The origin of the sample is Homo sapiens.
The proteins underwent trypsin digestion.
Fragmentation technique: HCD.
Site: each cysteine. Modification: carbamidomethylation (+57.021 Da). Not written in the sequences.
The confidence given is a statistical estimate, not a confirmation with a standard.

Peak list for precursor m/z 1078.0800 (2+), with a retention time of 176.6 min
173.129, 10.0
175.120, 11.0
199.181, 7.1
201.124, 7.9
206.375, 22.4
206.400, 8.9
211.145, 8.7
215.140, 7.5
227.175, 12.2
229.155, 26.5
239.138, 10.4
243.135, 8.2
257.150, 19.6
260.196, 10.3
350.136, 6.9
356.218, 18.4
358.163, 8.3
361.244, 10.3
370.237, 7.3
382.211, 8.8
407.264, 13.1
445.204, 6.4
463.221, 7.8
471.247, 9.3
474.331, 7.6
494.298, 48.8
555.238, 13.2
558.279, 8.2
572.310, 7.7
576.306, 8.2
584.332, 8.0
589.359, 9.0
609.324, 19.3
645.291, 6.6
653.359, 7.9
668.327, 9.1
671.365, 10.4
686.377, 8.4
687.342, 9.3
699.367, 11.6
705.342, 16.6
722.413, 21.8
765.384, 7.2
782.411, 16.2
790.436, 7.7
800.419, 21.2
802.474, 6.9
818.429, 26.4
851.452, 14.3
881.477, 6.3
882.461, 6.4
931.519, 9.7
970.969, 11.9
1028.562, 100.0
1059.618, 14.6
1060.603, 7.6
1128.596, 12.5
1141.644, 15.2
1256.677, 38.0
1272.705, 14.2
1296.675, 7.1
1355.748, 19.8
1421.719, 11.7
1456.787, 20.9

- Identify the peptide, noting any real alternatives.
  [Acetyl]-TILSNQTVDIPENVDITLK
P(correct): 0.99

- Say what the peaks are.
  internal LS-CO at 173.129, internal IL-CO at 199.181, internal LS at 201.124, internal IP at 211.145, internal IT at 215.140, internal IL at 227.175, a2 at 229.155, b2-H2O at 239.138, b2 at 257.150, y2 at 260.196, y3 at 361.244, b3 at 370.237, y4 at 474.331, y5 at 589.359, internal PENVDI at 668.327, b6 at 699.367, b7-H2O at 782.411, b7 at 800.419, y7 at 802.474, b8-H2O at 881.477, b8-NH3 at 882.461, y8 at 931.519, y9 at 1028.562, y10 at 1141.644, y11 at 1256.677, y12 at 1355.748, y13 at 1456.787

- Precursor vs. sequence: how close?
  m/z (calc) = 1078.0783; error = +1.6 ppm.

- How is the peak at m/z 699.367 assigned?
  m/z 699.367 represents b6, namely the first 6 residues (TILSNQ), charge 1+.

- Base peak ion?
  That's y9 at m/z 1028.562, in other words the last 9 residues (PENVDITLK), charge 1+.